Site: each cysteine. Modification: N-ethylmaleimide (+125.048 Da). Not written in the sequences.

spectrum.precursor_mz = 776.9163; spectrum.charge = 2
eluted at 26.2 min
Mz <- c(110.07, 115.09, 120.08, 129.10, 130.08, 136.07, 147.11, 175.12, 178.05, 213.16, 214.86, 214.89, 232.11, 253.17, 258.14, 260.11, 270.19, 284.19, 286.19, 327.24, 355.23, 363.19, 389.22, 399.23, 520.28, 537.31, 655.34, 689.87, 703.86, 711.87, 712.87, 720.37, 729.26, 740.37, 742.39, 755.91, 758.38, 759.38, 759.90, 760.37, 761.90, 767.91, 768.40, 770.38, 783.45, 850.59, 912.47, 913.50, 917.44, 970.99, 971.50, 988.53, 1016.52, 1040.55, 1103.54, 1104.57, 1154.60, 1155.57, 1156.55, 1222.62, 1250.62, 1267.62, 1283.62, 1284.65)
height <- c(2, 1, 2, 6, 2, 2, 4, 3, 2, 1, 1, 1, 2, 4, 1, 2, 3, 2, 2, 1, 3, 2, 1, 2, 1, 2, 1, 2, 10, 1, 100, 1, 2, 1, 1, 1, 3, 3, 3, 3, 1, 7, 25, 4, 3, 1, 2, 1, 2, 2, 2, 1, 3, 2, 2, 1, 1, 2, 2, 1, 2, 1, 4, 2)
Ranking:
1. LRENQEFVSFRK (confidence 99%)
Formula: C69H109N21O20
Monoisotopic mass: 1551.8158 Da
Precursor error: +1.5 ppm
Observed mass: 1551.818 Da
Order taken from the database: Q5-E6
Peak annotations:
Imm-F	120.08
y1-H2O	129.10
y1-NH3	130.08
y1	147.11
b2-NH3	253.17
b2	270.19
y2-NH3	286.19
b3	399.23
y4-NH3	520.28
y4	537.31
b11++	703.86
y11-NH3++	711.87
y11++	720.37
a6	742.39
precursor-H2O++	767.91
precursor-NH3++	768.40
b6	770.38
y6	783.45
b7	917.44
b8	1016.52
y8	1040.55
b9	1103.54
y9	1154.60
a10	1222.62
b10	1250.62
y10	1283.62

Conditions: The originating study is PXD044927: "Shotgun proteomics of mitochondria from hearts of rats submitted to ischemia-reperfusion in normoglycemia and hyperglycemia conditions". organism=Rattus norvegicus. Study of how hyperglycemia affects heart sensitivity to ischemia-reperfusion. Isolated rat hearts were perfused ex vivo with normoglycemic or hyperglycemic Krebs-Henseleit buffer and submitted to ischemia-reperfusion, and cardiac mitochondria were analysed by label-free shotgun proteomics. Sample conditions: material: cardiac mitochondria; treatment: ex vivo ischemia-reperfusion; medium: hyperglycemic Krebs-Henseleit buffer. The digest was prepared with trypsin. The experiment used Q Exactive HF as its mass spectrometer.